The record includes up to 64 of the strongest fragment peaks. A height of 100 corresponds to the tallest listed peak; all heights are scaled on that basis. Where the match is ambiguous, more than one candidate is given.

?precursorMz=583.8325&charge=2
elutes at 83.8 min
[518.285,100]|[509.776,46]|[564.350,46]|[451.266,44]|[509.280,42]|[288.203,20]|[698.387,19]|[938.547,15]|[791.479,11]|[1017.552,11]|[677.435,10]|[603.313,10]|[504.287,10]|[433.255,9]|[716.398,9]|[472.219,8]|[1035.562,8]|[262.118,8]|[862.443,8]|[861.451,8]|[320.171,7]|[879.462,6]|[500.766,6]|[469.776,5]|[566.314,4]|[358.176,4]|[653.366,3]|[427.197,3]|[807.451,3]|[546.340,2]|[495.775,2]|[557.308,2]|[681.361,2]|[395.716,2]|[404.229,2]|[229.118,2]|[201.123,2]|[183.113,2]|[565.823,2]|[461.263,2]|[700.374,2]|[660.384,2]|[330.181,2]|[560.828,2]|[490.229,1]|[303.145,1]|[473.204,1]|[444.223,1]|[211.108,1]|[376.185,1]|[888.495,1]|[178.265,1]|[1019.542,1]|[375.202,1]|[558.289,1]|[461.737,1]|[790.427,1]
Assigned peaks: y4 at 564.350; y3 at 451.266; b6-H2O at 698.387; y7 at 938.547; b5 at 603.313; y3-H2O at 433.255; b6 at 716.398; y2-H2O at 320.171; y7(2+) at 469.776; y4-H2O at 546.340; b2 at 229.118; a2 at 201.123; y7-NH3(2+) at 461.263; b2-H2O at 211.108; internal LNF at 375.202
Call: EVLNFLLRY (confidence 90%)
Intensity explained: 33%
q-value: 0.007
Protein: AP-4 complex subunit beta-1 (AP4B1, Q9Y6B7)
Organism: Homo sapiens
Neutral mass: 1165.650 Da

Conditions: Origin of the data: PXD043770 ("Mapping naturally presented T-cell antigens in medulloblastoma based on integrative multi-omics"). The sample was prepared from Homo sapiens. Recorded for this sample: material: brain tumor tissue; clinical group: medulloblastoma; extract: HLA class I immunoprecipitation (W6/32). There was no protease digestion in this experiment. The instrument was Orbitrap Fusion Lumos, and the fragmentation method was CID.